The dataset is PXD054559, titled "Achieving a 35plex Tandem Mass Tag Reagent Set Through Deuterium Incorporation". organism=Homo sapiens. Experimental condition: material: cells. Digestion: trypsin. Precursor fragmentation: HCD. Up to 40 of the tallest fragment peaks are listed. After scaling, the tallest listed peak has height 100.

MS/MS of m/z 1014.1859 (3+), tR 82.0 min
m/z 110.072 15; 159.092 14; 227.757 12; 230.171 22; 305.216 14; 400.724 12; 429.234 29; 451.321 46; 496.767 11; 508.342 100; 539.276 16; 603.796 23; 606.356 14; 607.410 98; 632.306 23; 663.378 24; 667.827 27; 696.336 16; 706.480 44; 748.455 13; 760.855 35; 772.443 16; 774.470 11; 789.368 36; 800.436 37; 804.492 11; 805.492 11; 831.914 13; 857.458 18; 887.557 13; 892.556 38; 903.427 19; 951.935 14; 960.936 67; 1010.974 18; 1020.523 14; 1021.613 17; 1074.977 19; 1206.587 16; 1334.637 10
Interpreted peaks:
- 110.07: immonium H
- 159.09: immonium W
- 305.22: intact tag
- 400.72: b5^2
- 429.23: b6^2
- 451.32: y1
- 508.34: y2
- 539.28: b8^2
- 603.80: b9^2
- 606.36: b3
- 607.41: y3
- 632.31: b10^2
- 663.38: b4
- 667.83: b11^2
- 696.34: b12^2
- 706.48: y4
- 760.86: b13^2
- 772.44: a5
- 789.37: b14^2
- 800.44: b5
- 857.46: b6
- 892.56: y5
- 903.43: b16^2
- 951.94: b17-H2O^2
- 960.94: b17^2
- 1020.52: b7
- 1206.59: b9
- 1334.64: b11
Interpretation: [TMTpro]-GPFGHGYGEGAGEGIDDVEWVVGK[TMTpro]
How sure: 99%
Mods: a TMTpro tag on the N-terminus and a TMTpro tag on K24
Matched intensity: 83%
Protein: EH domain-containing protein 1 (EHD1, Q9H4M9)
Position in protein: 420-443
Neutral mass: 3039.536 Da